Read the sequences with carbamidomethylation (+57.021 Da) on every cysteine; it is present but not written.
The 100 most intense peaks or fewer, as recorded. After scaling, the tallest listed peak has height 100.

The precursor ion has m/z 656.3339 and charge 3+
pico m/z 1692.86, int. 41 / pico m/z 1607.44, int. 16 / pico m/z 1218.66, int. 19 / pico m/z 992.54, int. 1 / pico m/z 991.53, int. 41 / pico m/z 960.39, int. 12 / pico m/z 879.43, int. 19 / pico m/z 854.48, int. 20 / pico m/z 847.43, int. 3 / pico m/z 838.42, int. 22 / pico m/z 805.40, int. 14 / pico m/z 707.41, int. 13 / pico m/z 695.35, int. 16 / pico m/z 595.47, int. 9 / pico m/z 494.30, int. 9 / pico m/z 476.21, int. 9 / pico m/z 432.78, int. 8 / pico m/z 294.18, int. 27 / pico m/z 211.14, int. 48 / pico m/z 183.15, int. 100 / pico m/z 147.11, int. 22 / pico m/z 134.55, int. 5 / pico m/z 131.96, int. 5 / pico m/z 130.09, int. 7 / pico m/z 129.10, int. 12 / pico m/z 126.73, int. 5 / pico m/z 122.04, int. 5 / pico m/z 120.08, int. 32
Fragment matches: 147.11 -> y1; 294.18 -> y2; 494.30 -> y4; 707.41 -> y6; 854.48 -> y7; 991.53 -> y8; 805.40 -> y15++; 211.14 -> b2; 129.10 -> y1-H2O; 130.09 -> y1-NH3; 1692.86 -> y16-CH4SO; 183.15 -> a2; 120.08 -> immonium F; 992.54 -> y8 isotope
Best hit: PLFGVNGSGM[Oxidation]HFNVSLFK
Confidence: 0.90
Lower-ranked matches: none
Modified residues: oxidation on M10
Theoretical neutral mass: 1965.9771 Da
Error: +1.4 ppm
Explained intensity: 72%
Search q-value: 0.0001
Measured neutral mass: 1965.980 Da
Order taken from the database: P1-L2, G4-M10, N13-V14, S15-L16

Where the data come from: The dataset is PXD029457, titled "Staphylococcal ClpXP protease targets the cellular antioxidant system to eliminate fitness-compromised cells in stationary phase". The biological material was derived from Staphylococcus aureus. Digestion of the proteins employed trypsin. The mass spectrometer used for acquisition was Orbitrap Fusion Lumos.